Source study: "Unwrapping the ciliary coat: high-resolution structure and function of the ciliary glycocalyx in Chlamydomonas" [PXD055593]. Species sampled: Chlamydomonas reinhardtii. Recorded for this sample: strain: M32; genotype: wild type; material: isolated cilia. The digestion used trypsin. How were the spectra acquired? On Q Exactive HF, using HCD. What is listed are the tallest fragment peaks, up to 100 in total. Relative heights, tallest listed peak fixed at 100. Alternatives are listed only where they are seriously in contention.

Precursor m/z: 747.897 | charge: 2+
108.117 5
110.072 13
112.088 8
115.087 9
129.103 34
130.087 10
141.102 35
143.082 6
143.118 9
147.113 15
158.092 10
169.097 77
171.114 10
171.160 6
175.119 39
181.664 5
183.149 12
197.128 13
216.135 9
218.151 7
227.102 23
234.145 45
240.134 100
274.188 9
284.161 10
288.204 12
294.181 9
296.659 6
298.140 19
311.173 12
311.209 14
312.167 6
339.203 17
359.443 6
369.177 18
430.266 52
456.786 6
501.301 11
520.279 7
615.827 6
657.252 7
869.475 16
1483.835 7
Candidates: {"PAAVASEPEAAAPVSK": 0.99}
PTMs: none; Share of listed intensity explained: 75%; Cleavages seen: 8 of 15; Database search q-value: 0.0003; Protein: Uncharacterized protein (CHLRE_14g624900v5, A8IUF4); Residues: 428-443; Measured neutral mass: 1493.779 Da; Peptide ends: one end was not made by the enzyme; Order taken from the database: P1-A2, A5-E7, P8-A11, P13-V14
What each peak is: y1 +K = 147.11, y2 +S = 234.15, y4 +PV = 430.27, y5 +A = 501.30, y9 = 869.48, b2 +PA = 169.10, b3 +A = 240.13, b4 +V = 339.20, y1-H2O = 129.10, y1-NH3 = 130.09, y2-H2O = 216.14, a2 = 141.10, a4 = 311.21, AA-CO internal = 115.09, AA internal = 143.08, AV-CO internal = 143.12, AV internal = 171.11, PV internal = 197.13, EP internal = 227.10, PVS internal = 284.16, PEA internal = 298.14, AAAP internal = 311.17, PEAA internal = 369.18